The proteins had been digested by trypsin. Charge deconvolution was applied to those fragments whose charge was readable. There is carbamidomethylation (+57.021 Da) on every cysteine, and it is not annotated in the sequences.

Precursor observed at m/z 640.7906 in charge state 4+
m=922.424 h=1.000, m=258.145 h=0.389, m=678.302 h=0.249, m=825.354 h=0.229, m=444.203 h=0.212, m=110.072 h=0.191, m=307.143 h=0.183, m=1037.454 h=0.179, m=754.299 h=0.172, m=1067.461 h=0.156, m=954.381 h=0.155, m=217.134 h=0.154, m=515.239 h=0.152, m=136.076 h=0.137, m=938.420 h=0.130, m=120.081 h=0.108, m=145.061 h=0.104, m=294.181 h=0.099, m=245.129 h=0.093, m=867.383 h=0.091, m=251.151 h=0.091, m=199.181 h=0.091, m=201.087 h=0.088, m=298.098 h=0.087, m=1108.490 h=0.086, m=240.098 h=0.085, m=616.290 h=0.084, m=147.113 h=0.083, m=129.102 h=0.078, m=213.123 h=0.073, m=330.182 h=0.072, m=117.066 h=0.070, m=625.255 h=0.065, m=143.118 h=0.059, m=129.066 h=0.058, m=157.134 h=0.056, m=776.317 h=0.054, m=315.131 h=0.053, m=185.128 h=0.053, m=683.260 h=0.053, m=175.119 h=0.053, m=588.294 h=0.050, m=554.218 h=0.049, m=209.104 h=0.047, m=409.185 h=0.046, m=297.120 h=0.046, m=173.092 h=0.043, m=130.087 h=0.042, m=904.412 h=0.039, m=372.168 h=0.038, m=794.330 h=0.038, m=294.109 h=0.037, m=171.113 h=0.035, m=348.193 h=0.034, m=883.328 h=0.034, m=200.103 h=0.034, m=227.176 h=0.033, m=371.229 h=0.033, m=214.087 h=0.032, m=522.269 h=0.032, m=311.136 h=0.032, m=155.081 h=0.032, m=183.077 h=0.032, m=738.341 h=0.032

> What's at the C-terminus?
Lysine (K).

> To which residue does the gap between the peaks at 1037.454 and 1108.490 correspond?
That is a gap of 71.036, so it matches alanine (A) (residue mass 71.037).

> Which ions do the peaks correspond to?
m/z 147.11: y1 +K
m/z 307.14: y2 +C
m/z 444.20: y3 +H
m/z 515.24: y4 +A
m/z 678.30: y5 +Y
m/z 922.42: y7 +PF
m/z 1037.45: y8 +D
m/z 1108.49: y9 +A
m/z 145.06: b2 +SG
m/z 258.15: b3 +L
m/z 371.23: b4 +L
m/z 129.10: y1-H2O
m/z 130.09: y1-NH3
m/z 117.07: a2
m/z 143.12: internal-GL-CO
m/z 157.13: internal-LA-CO
m/z 171.11: internal-GL
m/z 173.09: internal-AE-CO
m/z 183.08: internal-AE-H2O
m/z 185.13: internal-LA
m/z 199.18: internal-LL-CO
m/z 200.10: internal-QA
m/z 201.09: internal-AE
m/z 209.10: internal-AH
m/z 217.13: internal-PF-CO
m/z 227.18: internal-LL
m/z 245.13: internal-PF
m/z 298.10: internal-HC
m/z 315.13: internal-QAD
m/z 372.17: internal-YAH
m/z 409.19: internal-AEAH
m/z 616.29: internal-PFYAH
m/z 776.32: internal-PFYAHC
m/z 110.07: immonium H
m/z 120.08: immonium F
m/z 136.08: immonium Y

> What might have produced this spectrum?
SGLLAEAHSEEAEQADPFYAHCK
Posterior probability: 99%

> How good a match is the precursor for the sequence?
-0.1 ppm, based on a calculated m/z of 640.7907.

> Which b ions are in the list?
b2, b3 and b4.

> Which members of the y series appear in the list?
y1, y2, y3, y4, y5, y7, y8 and y9.

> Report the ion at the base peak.
The peak at m/z 922.424 is assigned to y7, which represents the last 7 residues (PFYAHCK), charge 1+.